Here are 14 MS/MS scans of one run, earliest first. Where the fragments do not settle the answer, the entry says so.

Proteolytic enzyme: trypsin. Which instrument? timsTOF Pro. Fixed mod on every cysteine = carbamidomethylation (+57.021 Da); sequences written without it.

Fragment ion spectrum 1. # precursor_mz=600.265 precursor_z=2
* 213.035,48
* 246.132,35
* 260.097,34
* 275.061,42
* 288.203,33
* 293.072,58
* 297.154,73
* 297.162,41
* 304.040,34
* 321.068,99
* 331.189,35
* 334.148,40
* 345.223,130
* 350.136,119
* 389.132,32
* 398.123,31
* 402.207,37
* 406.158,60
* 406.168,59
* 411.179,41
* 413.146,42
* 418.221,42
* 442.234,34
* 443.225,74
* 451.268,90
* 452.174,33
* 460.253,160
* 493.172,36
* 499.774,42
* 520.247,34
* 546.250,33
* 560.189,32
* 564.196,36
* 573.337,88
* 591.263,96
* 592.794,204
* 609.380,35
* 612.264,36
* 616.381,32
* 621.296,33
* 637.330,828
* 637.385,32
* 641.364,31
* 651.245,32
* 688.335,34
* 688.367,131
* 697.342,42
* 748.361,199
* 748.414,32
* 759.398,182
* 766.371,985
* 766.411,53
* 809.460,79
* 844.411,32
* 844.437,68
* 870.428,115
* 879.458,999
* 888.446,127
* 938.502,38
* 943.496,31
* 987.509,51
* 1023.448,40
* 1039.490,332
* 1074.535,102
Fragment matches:
y(2) 288.203
a(2) 293.072
b(2) 321.068
int. GEY 350.136
a(3) 406.158
y(3) 451.268
y(8)^2 520.247
precursor-18^2 591.263
y(5) 637.330
y(6)-18 748.361
y(6) 766.371
y(7) 879.458
y(8) 1039.490
Candidate sequences:
1. CCLEGEYLR | confident
PTMs: only the fixed ones
Source protein: Complement C4B (Chido/Rodgers blood group) (c4b, A0A8D0CMF4)

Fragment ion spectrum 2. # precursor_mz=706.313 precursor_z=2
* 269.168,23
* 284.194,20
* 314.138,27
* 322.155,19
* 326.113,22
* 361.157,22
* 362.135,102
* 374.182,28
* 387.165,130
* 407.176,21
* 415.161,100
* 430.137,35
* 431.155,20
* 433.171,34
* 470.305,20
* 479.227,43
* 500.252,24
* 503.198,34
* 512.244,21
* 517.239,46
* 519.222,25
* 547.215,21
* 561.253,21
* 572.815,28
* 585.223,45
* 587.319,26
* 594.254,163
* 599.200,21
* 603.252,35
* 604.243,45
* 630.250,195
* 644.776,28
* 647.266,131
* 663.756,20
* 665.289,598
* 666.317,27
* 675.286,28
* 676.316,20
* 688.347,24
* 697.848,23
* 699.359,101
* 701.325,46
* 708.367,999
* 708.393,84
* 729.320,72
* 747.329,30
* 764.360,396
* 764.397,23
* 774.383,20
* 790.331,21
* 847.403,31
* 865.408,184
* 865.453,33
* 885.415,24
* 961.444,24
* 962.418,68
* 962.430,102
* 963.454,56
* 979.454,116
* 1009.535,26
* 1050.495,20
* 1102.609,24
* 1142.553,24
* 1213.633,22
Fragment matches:
b(3) 362.135
b(4)-18 415.161
b(4) 433.171
y(4) 479.227
y(10)-17^2 517.239
a(5) 519.222
b(5) 547.215
y(5) 594.254
b(6)-18 630.250
y(6) 665.289
b(7)-18 729.320
b(7) 747.329
y(7) 764.360
y(8)-18 847.403
y(8) 865.408
y(9)-18 961.444
y(9)-17 962.430
y(9) 979.454
y(10) 1050.495
Candidate sequences:
1. [Gln->pyro-Glu]-QYSANTVADCATK | confident
PTMs: cyclisation to pyroglutamate on the N-terminus
Source protein: Plasminogen (plg, A0A8C9ZS97)

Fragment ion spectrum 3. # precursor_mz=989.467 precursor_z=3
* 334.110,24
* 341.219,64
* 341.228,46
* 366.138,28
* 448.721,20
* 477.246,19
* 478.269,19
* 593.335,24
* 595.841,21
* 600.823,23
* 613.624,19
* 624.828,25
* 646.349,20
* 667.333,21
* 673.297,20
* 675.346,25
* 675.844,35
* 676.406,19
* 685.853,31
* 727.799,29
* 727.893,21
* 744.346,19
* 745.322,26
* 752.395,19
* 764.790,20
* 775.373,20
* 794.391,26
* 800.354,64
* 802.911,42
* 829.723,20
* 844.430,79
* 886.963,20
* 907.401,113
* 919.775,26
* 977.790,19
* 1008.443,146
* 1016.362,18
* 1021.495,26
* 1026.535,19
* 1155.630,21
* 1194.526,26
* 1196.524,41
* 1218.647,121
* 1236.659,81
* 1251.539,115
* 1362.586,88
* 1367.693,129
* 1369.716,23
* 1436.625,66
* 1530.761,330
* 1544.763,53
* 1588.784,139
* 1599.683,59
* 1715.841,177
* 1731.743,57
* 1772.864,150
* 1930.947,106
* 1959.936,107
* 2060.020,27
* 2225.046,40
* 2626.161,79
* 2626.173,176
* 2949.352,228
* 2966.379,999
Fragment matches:
y(3) 341.219
b(5) 593.335
b(13)-18^2 675.346
b(13)-17^2 675.844
y(6) 744.346
b(15)^2 794.391
y(13)^2 800.354
y(7) 907.401
y(8) 1008.443
b(19)-18^2 1021.495
y(9) 1194.526
b(12)-18 1218.647
b(12) 1236.659
y(10) 1251.539
y(11)-17 1362.586
b(13) 1367.693
y(12) 1436.625
b(14) 1530.761
y(13) 1599.683
b(16) 1715.841
b(17) 1772.864
b(19) 2060.020
b(23) 2626.173
precursor 2966.379
Candidate sequences:
1. IVHDKPVTGSTTMYGQGWTYECNPPK | fairly confident
PTMs: only the fixed ones
Source protein: Beta-2-glycoprotein 1 (LOC116043043, A0A8C9YAD3)

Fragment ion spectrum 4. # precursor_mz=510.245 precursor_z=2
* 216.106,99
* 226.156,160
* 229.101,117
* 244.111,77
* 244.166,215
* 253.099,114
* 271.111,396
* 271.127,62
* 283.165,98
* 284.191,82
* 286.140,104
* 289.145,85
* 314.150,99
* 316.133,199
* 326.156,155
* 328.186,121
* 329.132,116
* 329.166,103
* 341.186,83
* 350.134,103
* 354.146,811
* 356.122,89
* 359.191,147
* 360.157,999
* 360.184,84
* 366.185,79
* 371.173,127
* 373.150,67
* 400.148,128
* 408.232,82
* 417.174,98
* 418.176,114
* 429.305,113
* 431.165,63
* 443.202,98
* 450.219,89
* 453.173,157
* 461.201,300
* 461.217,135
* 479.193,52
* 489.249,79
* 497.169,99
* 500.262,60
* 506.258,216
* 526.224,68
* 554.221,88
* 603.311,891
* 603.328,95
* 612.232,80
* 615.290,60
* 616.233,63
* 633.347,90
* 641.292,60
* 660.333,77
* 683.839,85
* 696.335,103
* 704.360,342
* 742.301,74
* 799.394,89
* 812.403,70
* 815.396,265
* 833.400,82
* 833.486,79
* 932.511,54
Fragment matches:
y(2) 244.166
y(3) 359.191
b(3) 417.174
int. TPFD 461.201
y(4) 506.258
y(5) 603.311
y(6) 704.360
y(7)-18 815.396
y(7) 833.400
Candidate sequences:
1. WETPFDPK | confident
PTMs: none

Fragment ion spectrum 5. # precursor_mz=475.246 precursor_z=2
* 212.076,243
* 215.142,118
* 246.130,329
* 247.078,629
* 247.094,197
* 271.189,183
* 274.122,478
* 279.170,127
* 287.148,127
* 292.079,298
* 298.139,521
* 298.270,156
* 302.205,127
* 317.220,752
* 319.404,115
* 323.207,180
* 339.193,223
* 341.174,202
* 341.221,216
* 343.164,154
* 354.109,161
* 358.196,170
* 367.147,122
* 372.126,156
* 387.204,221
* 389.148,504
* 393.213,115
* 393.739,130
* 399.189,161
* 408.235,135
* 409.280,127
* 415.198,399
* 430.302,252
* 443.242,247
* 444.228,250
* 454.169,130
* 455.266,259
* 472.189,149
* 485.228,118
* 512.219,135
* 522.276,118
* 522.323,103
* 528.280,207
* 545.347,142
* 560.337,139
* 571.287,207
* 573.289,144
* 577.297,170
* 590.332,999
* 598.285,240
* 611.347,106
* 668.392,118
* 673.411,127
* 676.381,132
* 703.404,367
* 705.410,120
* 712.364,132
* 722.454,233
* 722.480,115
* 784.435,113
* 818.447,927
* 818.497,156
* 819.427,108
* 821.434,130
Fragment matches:
b(2) 247.078
y(3) 317.220
int. LCL 387.204
int. DLC 389.148
y(4) 430.302
int. CLLG 444.228
y(5) 590.332
y(6) 703.404
y(7) 818.447
Candidate sequences:
1. MDLCLLGK | fairly confident
PTMs: only the fixed ones
Source protein: Plasma retinol-binding protein II (rbp4, A0A8C9X4P9)

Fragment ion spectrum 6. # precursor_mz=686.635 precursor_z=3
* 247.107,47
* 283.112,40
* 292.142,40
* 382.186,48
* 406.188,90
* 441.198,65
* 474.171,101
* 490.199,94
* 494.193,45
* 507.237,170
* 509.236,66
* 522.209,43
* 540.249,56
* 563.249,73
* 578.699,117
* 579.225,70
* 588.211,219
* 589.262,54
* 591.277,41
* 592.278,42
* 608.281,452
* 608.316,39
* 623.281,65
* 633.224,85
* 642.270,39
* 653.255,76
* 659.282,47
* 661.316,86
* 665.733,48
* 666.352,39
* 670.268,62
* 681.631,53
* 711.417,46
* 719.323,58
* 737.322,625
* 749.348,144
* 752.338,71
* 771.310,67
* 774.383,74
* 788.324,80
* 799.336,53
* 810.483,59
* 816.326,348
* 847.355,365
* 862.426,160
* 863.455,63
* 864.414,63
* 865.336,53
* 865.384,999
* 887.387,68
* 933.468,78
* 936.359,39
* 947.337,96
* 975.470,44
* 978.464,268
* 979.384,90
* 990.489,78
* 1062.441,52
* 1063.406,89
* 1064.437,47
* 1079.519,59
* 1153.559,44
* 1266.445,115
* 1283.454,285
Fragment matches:
b(2)-64 247.107
a(2) 283.112
y(3) 406.188
b(3) 474.171
y(4)-17 490.199
y(4) 507.237
int. YYNV 540.249
b(4) 588.211
y(5) 608.281
b(5)-64 623.281
y(6)-18 719.323
y(6) 737.322
a(6) 788.324
b(6) 816.326
y(7) 865.384
y(8) 978.464
b(7) 979.384
b(8)-18 1062.441
b(8)-17 1063.406
y(9) 1079.519
Candidate sequences:
1. M[Oxidation]YYNVEYTIQETTCAR | confident
PTMs: oxidation on M1
Source protein: Antihemorrhagic factor cHLP-B-like (fetub, A0A8C9YDK9)

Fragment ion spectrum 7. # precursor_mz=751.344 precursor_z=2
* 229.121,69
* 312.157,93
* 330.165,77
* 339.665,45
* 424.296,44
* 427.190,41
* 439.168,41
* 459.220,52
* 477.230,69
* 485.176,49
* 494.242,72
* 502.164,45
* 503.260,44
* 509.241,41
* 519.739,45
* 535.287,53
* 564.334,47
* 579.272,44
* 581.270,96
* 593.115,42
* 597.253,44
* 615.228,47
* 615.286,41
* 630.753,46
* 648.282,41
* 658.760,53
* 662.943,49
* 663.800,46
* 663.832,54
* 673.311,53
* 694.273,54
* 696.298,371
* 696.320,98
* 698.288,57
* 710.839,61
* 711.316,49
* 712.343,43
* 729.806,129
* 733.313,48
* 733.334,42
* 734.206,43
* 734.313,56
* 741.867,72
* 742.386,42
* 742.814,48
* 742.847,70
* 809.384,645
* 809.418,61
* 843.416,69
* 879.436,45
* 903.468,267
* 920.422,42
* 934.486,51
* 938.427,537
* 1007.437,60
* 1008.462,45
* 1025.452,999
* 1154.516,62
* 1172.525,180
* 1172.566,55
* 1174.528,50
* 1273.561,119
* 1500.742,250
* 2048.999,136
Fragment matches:
b(2) 229.121
b(3)-18 312.157
b(3) 330.165
b(4)-18 459.220
b(4) 477.230
y(4) 494.242
y(5) 581.270
y(6) 696.298
precursor-17^2 742.847
y(7) 809.384
y(8)-18 920.422
y(8) 938.427
y(9)-18 1007.437
b(9) 1008.462
y(9) 1025.452
y(10)-18 1154.516
y(10) 1172.525
y(11) 1273.561
Candidate sequences:
1. DLTFSEIDSTSMR | confident
PTMs: none
Source protein: Fibronectin (fn1b, A0A8C9ZX75)

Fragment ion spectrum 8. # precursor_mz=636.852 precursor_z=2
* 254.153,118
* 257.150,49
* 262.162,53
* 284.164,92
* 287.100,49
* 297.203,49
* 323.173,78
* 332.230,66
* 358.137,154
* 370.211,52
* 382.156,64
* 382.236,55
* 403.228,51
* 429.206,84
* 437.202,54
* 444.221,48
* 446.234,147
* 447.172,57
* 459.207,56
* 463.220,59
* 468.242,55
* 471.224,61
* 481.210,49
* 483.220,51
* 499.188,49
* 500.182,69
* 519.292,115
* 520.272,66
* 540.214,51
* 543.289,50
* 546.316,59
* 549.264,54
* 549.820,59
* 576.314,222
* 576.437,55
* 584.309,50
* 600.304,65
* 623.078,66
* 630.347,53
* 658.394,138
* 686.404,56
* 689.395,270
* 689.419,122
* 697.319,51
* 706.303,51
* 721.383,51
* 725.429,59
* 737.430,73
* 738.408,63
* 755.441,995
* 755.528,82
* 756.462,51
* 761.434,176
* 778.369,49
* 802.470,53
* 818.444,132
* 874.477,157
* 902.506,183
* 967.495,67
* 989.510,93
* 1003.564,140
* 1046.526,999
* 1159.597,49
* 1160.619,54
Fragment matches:
int. GDN 287.100
int. GDNA 358.137
int. LGWS 444.221
y(4) 519.292
y(5) 576.314
b(6) 584.309
y(6) 689.395
y(8) 874.477
y(9) 989.510
y(10) 1046.526
y(11) 1159.597
Candidate sequences:
1. LLGDNALGWSVK | confident
PTMs: none
Source protein: Hypoxia up-regulated protein 1 (hyou1, A0A8D0CW97)

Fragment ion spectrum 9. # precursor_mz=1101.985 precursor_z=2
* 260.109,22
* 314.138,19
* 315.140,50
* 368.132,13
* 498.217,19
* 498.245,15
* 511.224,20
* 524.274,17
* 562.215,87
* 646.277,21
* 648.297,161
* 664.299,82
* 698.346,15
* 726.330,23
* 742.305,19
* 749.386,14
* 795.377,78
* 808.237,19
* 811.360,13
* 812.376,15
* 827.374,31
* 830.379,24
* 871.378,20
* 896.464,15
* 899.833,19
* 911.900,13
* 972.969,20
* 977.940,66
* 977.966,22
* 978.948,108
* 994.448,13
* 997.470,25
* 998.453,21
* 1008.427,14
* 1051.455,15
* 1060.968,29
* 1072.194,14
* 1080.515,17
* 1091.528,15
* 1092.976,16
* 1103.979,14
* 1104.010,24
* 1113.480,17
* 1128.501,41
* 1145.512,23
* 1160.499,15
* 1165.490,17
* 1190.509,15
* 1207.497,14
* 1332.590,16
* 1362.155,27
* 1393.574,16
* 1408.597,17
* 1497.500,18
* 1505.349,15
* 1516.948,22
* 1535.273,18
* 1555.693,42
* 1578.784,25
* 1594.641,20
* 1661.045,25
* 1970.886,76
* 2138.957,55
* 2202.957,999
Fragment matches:
b(5)-64 498.217
int. PTDPL 524.274
b(5) 562.215
y(6) 648.297
y(7) 795.377
y(15)-18^2 812.376
y(18)^2 977.940
y(9) 997.470
y(19)^2 1051.455
precursor-18^2 1092.976
y(10) 1128.501
b(13) 1408.597
precursor 2202.957
Candidate sequences:
1. TM[Oxidation]PTDPLDSTMTTFPGSMEK | fairly confident
PTMs: oxidation on M2
Source protein: Saxitoxin and tetrodotoxin-binding protein 1-like (LOC116064680, A0A8C9ZCQ8)

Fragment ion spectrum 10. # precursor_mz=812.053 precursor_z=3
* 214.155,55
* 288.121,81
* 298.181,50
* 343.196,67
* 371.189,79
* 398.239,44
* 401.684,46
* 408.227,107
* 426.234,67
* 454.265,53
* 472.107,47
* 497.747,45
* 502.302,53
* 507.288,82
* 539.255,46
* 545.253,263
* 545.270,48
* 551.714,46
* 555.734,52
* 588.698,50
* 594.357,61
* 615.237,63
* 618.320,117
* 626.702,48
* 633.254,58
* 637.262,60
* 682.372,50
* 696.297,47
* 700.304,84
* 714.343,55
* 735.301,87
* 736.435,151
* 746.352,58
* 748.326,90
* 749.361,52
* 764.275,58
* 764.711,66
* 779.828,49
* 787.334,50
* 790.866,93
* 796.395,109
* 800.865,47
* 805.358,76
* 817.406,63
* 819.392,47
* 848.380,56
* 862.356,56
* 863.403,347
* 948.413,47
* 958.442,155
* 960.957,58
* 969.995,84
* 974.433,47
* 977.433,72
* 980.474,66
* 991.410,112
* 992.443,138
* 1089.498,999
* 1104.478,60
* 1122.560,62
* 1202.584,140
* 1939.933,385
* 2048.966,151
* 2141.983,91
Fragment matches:
a(4) 343.196
b(4) 371.189
y(10)^2 545.253
y(6) 618.320
y(7) 749.361
y(8) 863.403
y(9)-18 974.433
b(9) 991.410
y(9) 992.443
y(10) 1089.498
b(10) 1104.478
y(11) 1202.584
Candidate sequences:
1. GEALTEEM[Oxidation]NIQLPENMIDGSAR | fairly confident
PTMs: oxidation on M8
Source protein: Alpha-2-macroglobulin-like (LOC116039003, A0A8C9XGA6)

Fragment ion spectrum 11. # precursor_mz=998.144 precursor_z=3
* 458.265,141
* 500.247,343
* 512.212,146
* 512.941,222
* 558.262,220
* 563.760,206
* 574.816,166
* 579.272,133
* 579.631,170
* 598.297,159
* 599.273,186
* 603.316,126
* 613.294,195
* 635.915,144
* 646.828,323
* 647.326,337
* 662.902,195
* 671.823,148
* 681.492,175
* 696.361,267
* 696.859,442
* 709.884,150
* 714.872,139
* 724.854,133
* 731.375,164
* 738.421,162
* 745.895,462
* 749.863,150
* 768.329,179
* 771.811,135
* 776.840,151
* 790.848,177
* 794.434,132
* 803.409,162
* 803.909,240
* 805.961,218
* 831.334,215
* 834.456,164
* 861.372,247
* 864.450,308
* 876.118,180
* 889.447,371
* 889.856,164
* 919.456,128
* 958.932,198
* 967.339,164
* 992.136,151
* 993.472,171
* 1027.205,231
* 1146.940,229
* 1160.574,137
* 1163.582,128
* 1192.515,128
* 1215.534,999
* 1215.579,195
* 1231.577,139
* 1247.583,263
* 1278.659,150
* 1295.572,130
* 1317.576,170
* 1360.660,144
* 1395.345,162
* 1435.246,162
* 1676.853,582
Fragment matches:
b(4) 500.247
y(4) 558.262
y(10)-18^2 599.273
b(12)^2 646.828
b(12)^2+i 647.326
b(13)^2 696.361
b(13)^2+i 696.859
b(14)^2 745.895
b(15)^2 803.409
b(15)^2+i 803.909
y(7) 861.372
b(8) 864.450
b(17)^2 889.447
precursor-18^3 992.136
b(22)^2 1160.574
y(10) 1215.534
b(16) 1676.853
Candidate sequences:
1. RDDLPPGLGGWQVVDATPQETSDGYYR | fairly confident
PTMs: none

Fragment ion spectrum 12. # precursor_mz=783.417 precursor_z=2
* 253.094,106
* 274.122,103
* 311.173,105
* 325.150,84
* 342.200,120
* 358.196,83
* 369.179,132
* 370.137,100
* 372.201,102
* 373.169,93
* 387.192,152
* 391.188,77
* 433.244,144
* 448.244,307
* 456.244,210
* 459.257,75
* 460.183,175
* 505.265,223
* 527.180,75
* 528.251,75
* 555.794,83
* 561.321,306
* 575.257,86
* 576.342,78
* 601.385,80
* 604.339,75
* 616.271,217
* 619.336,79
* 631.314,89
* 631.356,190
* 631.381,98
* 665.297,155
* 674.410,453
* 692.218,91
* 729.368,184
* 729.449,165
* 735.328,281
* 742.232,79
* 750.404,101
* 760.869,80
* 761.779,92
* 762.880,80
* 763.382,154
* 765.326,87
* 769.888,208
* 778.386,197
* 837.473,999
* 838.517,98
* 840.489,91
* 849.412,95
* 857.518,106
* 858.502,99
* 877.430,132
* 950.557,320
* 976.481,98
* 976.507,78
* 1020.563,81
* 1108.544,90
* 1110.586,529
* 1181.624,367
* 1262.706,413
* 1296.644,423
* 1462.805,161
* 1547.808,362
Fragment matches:
int. CI 274.122
int. ILD 342.200
y(4) 448.244
b(5) 456.244
int. LDAC 460.183
int. YILD 505.265
y(9)^2 555.794
y(5) 561.321
b(6) 616.271
y(6) 674.410
b(7) 729.368
y(7) 837.473
y(8) 950.557
y(9) 1110.586
y(10) 1181.624
y(11) 1296.644
Candidate sequences:
1. GVLDACIYILDVSK | confident
PTMs: only the fixed ones

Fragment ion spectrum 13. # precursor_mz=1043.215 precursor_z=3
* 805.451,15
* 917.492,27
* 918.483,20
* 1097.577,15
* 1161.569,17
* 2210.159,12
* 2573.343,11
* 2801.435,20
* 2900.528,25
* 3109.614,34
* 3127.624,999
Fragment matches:
y(7) 918.483
b(10) 1097.577
y(9) 1161.569
b(21) 2210.159
y(23) 2573.343
y(25) 2801.435
y(26) 2900.528
precursor 3127.624
Candidate sequences:
1. NIVLDDGKEILLGDLGTTVQDPYQHFVK | tentative

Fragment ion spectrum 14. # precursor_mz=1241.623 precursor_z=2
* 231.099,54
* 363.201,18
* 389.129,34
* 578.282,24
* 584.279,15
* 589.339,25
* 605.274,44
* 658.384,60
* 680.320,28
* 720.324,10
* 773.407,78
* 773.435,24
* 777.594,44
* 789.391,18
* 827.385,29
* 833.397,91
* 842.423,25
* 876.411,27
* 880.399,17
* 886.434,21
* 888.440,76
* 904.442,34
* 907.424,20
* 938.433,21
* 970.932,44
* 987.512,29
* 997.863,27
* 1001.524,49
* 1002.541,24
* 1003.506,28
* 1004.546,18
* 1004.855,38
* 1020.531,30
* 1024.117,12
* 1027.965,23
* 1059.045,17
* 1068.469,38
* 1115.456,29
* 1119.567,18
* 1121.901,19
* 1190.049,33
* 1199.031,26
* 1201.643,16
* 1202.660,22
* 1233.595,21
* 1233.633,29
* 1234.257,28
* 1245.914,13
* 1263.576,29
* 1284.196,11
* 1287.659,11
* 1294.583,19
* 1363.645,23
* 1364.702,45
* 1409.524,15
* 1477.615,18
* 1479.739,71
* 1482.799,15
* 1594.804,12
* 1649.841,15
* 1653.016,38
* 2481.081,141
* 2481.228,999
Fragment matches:
b(2) 231.099
y(3) 363.201
y(6) 658.384
b(6) 720.324
y(7) 773.407
b(7) 833.397
y(8) 888.440
y(9) 1001.524
b(9) 1003.506
y(11) 1201.643
b(11)-18 1263.576
y(12) 1364.702
y(13) 1479.739
b(14) 1594.804
y(15) 1649.841
Candidate sequences:
1. TEVDQFIGIDYSLIDDPVVTSR | confident
PTMs: none
Source protein: Phospholipid transfer protein (A0A8D0DCF8)